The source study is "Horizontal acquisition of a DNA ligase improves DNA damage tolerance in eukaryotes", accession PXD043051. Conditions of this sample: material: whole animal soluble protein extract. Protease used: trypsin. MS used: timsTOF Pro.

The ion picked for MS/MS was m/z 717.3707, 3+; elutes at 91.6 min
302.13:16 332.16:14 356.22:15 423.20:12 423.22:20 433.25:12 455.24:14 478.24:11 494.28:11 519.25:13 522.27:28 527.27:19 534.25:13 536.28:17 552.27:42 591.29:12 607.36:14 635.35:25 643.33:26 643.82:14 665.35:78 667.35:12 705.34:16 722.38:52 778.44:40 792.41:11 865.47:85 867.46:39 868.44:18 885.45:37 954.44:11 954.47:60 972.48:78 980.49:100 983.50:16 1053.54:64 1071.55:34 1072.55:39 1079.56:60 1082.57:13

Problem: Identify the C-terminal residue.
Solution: Lysine, K.

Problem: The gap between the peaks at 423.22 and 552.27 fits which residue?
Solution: That is a gap of 129.05, so it matches glutamate (E) (residue mass 129.04).

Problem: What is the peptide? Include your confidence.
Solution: GLDHVISYSVVDSLLEFEK (prob. 0.99)

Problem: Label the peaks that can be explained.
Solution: 302.13: internal-VDS, 356.22: internal-LLE, 423.20: b4, 423.22: y3, 519.25: internal-LEFE, 522.27: b5, 527.27: b10-H2O²⁺, 534.25: y4-H2O, 536.28: b10²⁺, 552.27: y4, 607.36: a6, 635.35: b6, 643.33: b12²⁺, 665.35: y5, 722.38: b7, 778.44: y6, 865.47: y7, 885.45: b8, 954.47: b9-H2O, 972.48: b9, 980.49: y8, 1053.54: b10-H2O, 1071.55: b10, 1072.55: b10 isotope, 1079.56: y9

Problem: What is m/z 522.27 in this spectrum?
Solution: The annotation at m/z 522.27 is b5, which stands for the first 5 residues (GLDHV), charge 1+.